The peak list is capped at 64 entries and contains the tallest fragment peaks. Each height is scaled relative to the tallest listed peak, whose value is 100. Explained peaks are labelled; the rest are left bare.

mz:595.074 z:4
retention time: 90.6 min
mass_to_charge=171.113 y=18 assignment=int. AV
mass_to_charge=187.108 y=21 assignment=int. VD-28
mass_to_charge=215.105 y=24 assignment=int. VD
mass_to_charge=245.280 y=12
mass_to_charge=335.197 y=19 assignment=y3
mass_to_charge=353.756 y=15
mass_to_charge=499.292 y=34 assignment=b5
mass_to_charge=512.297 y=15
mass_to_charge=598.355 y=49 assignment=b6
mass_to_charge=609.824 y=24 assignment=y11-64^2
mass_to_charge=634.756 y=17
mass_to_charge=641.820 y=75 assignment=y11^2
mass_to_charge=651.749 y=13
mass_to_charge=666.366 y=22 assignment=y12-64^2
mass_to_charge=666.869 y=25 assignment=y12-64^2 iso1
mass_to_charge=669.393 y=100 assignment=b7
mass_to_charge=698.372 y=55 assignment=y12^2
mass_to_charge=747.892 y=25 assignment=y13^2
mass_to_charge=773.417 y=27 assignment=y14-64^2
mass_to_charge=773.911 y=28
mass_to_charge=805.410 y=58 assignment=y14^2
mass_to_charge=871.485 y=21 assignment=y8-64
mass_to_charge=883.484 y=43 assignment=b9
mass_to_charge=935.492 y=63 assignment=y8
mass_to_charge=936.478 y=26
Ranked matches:
#1 KLEGAVAVDVLSM(+15.99)LPLKM(+15.99)DTSK | probable
PTMs: oxidation on M13 and oxidation on M18
Chemical formula: C103H181N25O34S2
Calculated mass: 2376.2644 Da
Share of listed intensity explained: 85%
Bond coverage: 9 of 21
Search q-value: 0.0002
Protein: Vitellogenin (RvY_01073-1, A0A1D1UL42)
Species: Ramazzottius varieornatus
Neutral mass: 2376.267 Da
Order taken from the database: K1-A5, S12-L14, P15-D19, T20-K22

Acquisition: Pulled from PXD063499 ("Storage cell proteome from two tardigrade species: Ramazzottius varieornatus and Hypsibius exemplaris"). Organisms in this study: Ramazzottius varieornatus and Hypsibius exemplaris. Sample conditions: material: storage cells; treatment: starved 48 h. The peptides result from digestion with trypsin. Mass spectrometer: Orbitrap Exploris 480. Fragmentation method: HCD.